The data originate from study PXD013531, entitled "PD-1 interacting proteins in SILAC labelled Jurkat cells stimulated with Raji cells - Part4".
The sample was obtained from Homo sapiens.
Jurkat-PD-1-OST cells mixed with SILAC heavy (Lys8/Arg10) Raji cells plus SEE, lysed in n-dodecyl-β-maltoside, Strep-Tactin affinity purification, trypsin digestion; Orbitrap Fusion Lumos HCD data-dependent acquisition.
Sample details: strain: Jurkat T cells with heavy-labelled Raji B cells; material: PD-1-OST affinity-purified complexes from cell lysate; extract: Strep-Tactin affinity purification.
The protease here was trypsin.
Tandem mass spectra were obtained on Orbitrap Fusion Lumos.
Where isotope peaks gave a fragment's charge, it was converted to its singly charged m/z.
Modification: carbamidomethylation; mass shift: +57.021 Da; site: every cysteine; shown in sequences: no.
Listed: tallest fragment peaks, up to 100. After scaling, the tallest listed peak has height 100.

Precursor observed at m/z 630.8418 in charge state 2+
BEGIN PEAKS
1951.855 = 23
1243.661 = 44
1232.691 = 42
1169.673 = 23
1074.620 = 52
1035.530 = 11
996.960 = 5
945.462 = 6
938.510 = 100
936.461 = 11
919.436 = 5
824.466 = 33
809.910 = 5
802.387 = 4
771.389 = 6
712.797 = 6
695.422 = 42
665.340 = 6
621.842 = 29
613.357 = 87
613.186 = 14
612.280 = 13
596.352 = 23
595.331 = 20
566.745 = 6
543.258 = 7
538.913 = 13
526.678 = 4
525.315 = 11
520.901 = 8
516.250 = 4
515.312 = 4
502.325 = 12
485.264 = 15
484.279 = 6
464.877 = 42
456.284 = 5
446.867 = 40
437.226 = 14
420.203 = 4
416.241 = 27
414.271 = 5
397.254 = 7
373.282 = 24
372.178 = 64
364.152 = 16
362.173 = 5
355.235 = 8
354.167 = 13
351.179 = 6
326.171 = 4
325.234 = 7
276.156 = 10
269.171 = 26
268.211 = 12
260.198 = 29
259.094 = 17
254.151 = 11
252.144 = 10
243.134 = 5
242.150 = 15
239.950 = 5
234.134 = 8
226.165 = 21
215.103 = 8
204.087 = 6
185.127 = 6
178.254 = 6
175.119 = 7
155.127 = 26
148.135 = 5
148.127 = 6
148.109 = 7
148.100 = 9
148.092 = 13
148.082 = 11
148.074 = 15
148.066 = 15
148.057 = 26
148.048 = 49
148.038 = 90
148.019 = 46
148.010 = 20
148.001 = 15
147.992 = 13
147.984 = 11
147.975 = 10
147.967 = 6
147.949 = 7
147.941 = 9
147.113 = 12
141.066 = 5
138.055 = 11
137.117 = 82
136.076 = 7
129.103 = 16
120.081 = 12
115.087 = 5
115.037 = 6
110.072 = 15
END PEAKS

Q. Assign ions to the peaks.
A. y1 +K(+8.01) at 155.127 | y2 +A at 226.165 | y3 +V at 325.234 | y5 +AE at 525.315 | y6 +A at 596.352 | y7 +V at 695.422 | y8 +E at 824.466 | y9 +N at 938.510 | y10 +K(+8.01) at 1074.620 | y11++ +D at 595.331 | b4 at 437.226 | b6 +EV at 665.340 | b9 +AAE at 936.461 | b10 +V at 1035.530 | y1-H2O at 137.117 | b4-NH3 at 420.203 | b9-NH3 at 919.436 | prec-H2O++ at 621.842 | int(VAA) at 242.150

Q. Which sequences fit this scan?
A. ADK(+8.01)NEVAAEVAK(+8.01) 99%

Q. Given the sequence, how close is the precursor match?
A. Theoretical m/z 630.8419; mass error -0.1 ppm.

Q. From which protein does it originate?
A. Methionine--tRNA ligase, cytoplasmic (MARS1, P56192), residues 864 to 875.

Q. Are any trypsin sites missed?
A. No missed cleavages.